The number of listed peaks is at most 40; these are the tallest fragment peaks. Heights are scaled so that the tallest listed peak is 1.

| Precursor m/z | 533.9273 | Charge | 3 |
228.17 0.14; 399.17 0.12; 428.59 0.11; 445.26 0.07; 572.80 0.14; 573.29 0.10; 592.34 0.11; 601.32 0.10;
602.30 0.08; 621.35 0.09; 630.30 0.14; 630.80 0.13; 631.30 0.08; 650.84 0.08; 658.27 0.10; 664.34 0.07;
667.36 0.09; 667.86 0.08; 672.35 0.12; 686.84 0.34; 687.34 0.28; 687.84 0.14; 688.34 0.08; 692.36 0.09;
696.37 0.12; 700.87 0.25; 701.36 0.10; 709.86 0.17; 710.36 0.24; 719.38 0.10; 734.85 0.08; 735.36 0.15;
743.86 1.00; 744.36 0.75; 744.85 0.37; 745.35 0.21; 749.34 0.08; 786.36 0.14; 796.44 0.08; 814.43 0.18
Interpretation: INLDKETKTGTC[Carbamidomethyl]GY
Confidence: confident
Other possibilities: none found
Modifications: carbamidomethylation on C12 | Calculated mass: 1598.7610 Da | Precursor mass error: -0.6 ppm | Intensity explained: 47% | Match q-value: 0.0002 | Protein: NADH dehydrogenase [ubiquinone] iron-sulfur protein 6, mitochondrial (NDUFS6, O75380) | Organism: Homo sapiens
Matched peaks:
ion	m/z
y3	399.17
y6	658.27
y7	786.36
y10(2+)	572.80
y11(2+)	630.30
y12(2+)	686.84
y13(2+)	743.86
b2	228.17
b7	814.43
b11(2+)	601.32
b13(2+)	709.86
b6-NH3	696.37
b7-H2O	796.44
b11-H2O(2+)	592.34
b12-H2O(2+)	672.35
b13-H2O(2+)	700.87

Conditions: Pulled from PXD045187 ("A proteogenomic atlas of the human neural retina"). The sample material stems from Homo sapiens. Sample conditions: material: neural retina; clinical group: healthy (no visual impairment). The proteins underwent chymotrypsin digestion. Instrument: timsTOF Pro 2. Fragment masses are of low resolution, good to about 0.5 m/z.